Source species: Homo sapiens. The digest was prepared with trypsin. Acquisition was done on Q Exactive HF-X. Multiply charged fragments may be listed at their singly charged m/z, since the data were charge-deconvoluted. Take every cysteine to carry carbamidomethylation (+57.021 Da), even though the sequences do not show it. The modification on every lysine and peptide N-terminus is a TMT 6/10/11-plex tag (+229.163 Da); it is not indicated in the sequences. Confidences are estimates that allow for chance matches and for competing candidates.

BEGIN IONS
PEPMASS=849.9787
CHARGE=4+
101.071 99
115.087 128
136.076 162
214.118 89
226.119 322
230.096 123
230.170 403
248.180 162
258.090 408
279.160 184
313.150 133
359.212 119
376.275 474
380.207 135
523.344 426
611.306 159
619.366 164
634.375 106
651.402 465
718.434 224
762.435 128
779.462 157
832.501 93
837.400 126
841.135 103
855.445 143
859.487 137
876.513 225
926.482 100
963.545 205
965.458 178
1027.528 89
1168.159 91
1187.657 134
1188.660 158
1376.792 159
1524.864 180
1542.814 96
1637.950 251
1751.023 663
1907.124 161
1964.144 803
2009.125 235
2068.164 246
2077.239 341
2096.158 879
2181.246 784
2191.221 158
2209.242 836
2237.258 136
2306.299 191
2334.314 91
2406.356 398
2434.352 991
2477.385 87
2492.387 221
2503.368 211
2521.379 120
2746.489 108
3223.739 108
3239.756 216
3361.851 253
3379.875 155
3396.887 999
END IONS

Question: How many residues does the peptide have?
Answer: Number of residues: 23.

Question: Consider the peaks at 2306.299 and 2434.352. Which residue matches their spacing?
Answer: The gap is 128.053, which matches glutamine (Q), residue mass 128.059.

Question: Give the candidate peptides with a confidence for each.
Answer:
- EFLVPSREPGKFYSLPQSPQQFK: 0.99

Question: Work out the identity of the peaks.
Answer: 101.071 [immonium Q], 136.076 [immonium Y], 226.119 [int(PQ)], 230.170 [intact tag], 313.150 [int(PQS)], 359.212 [b(1)], 376.275 [y(1)], 523.344 [y(2)], 619.366 [b(3)], 634.375 [y(3)-NH3], 651.402 [y(3)], 718.434 [b(4)], 762.435 [y(4)-NH3], 779.462 [y(4)], 841.135 [b(18)+++], 859.487 [y(5)-NH3], 876.513 [y(5)], 963.545 [y(6)], 1187.657 [b(8)], 1188.660 [y(8)], 2009.125 [b(13)], 2068.164 [a(14)], 2096.158 [b(14)], 2181.246 [a(15)], 2191.221 [b(15)-H2O], 2209.242 [b(15)], 2306.299 [b(16)], 2406.356 [a(17)], 2434.352 [b(17)], 2477.385 [y(17)-H2O], 2503.368 [b(18)-H2O], 2521.379 [b(18)], 2746.489 [b(20)], 3396.887 [parent]

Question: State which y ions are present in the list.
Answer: y1, y2, y3, y4, y5, y6 and y8.

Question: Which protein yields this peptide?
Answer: Aspartate--tRNA ligase, mitochondrial (DARS2, Q6PI48), residues 225 to 247.

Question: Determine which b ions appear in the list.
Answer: b1, b3, b4, b8, b13, b14, b15, b16, b17, b18 and b20.

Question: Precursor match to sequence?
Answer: +0.2 ppm, based on a calculated m/z of 849.9785.